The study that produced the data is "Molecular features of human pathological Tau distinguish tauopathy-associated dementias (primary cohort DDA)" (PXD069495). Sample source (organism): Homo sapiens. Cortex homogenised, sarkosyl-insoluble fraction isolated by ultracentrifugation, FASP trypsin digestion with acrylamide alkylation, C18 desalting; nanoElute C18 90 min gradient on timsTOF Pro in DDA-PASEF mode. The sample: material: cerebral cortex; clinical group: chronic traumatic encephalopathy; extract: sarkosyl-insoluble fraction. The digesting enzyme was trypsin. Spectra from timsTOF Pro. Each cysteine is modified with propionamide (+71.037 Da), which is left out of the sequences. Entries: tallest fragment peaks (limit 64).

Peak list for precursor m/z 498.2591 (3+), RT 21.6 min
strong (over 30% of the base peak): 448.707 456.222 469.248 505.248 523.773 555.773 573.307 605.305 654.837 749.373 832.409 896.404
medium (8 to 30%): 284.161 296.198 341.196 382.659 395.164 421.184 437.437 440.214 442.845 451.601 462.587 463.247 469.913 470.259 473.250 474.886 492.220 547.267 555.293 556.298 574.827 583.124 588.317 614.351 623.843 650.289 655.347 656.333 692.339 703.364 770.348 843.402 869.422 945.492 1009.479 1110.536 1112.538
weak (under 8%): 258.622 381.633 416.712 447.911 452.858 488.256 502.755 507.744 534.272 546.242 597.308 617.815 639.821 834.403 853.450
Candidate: SPVVTIM[Oxidation]GHVDHGK
Assignment confidence: 0.99
Formula: C64H105N19O20S
Monoisotopic mass: 1491.7504 Da
Protein: Translation initiation factor IF-2, mitochondrial (MTIF2, P46199)
Location: 180-193
Order not fixed by the main ion series: H12-K14
Fragment annotation: 341.20 = y3; 456.22 = y4; 555.29 = y5; 692.34 = y6; 749.37 = y7; 896.40 = y8; 448.71 = y8²⁺; 1009.48 = y9; 505.25 = y9²⁺; 1110.54 = y10; 555.77 = y10²⁺; 605.31 = y11²⁺; 654.84 = y12²⁺; 703.36 = y13²⁺; 469.25 = y13³⁺; 284.16 = b3; 832.41 = y8-CH4SO; 945.49 = y9-CH4SO; 473.25 = y9-CH4SO²⁺; 523.77 = y10-CH4SO²⁺; 547.27 = y10-NH3²⁺; 573.31 = y11-CH4SO²⁺; 296.20 = internal-PVV